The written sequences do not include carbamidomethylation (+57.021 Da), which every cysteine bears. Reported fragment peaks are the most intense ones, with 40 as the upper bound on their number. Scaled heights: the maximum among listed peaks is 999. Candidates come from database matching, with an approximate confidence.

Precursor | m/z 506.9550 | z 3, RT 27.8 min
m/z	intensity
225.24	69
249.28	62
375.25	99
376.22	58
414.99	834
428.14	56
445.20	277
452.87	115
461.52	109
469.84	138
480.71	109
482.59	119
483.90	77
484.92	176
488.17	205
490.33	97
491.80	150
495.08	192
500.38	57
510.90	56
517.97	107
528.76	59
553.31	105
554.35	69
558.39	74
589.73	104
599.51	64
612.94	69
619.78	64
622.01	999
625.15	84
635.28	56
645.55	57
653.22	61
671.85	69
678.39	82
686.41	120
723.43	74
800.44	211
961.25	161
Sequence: YLHAAYELLAAKR
Confidence: high
Modified residues: none
Elemental formula: C71H111N19O18
Error: +5.1 ppm
Share of listed intensity explained: 57%
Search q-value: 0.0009
Protein match: Cell surface hydrolase, DUF915 family,membrane-bound (lp_2519, F9UR44)
Residues the ladder does not order: E7-L8, A10-R13
Ion assignments: [(414.99, "y11^3+"), (428.14, "y4-NH3"), (445.20, "y4"), (452.87, "y12^3+"), (482.59, "y8^2+"), (517.97, "y9^2+"), (528.76, "b9-H2O^2+"), (553.31, "y10^2+"), (558.39, "y5"), (612.94, "y11-H2O^2+"), (622.01, "y11^2+"), (678.39, "y12^2+"), (800.44, "y7"), (961.25, "b8")]

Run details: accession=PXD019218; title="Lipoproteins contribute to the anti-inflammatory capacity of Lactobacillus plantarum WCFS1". Sample origin: Lactiplantibacillus plantarum WCFS1. Recorded for this sample: strain: WCFS1; material: culture supernatant proteins; medium: chemically defined medium; extract: TCA precipitation, SDS-PAGE gel slices; genotype: lgt deletion mutant; fraction: gel slice 5. Peptides were produced with trypsin as the protease. Note that the data were acquired on LTQ Orbitrap with CID fragmentation. MS2 resolution: low (0.5 m/z tolerance).